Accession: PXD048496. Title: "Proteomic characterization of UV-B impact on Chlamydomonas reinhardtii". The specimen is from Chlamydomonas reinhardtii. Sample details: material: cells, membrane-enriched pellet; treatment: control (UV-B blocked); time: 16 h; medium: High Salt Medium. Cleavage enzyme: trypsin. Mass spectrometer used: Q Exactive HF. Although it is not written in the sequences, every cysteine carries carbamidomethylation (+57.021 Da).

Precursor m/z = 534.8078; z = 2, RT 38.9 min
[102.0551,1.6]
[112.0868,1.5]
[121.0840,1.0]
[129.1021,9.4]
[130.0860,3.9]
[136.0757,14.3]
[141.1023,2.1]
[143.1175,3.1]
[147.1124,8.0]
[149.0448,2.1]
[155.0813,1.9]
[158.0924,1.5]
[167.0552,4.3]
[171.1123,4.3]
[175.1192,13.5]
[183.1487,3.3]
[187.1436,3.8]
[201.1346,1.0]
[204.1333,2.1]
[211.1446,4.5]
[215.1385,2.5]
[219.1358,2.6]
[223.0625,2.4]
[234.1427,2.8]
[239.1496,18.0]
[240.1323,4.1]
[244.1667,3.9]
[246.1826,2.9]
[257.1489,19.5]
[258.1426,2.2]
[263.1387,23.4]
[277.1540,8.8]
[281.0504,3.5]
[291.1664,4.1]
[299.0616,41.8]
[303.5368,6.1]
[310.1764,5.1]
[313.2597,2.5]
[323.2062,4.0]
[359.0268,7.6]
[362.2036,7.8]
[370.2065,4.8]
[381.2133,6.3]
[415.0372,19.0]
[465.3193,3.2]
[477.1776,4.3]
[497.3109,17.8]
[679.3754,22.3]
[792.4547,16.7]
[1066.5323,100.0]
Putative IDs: {"LYILNAAYK": "99%"}
Mods: none
Theoretical neutral mass: 1067.6015 Da
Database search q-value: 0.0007
From protein: PsbP C-terminal domain-containing protein (CHLRE_16g678851v5, A0A2K3CV74)
Location: 249-257
Protein's organism: Chlamydomonas reinhardtii
Order not shown by the fragments: L1-Y2, L4-A6
Ion assignments: 679.3754 (y6), 792.4547 (y7), 136.0757 (imm. Y), 129.1021 (y1-H2O), 277.1540 (b2), 147.1124 (y1), 381.2133 (y3), 310.1764 (y2), 130.0860 (y1-NH3)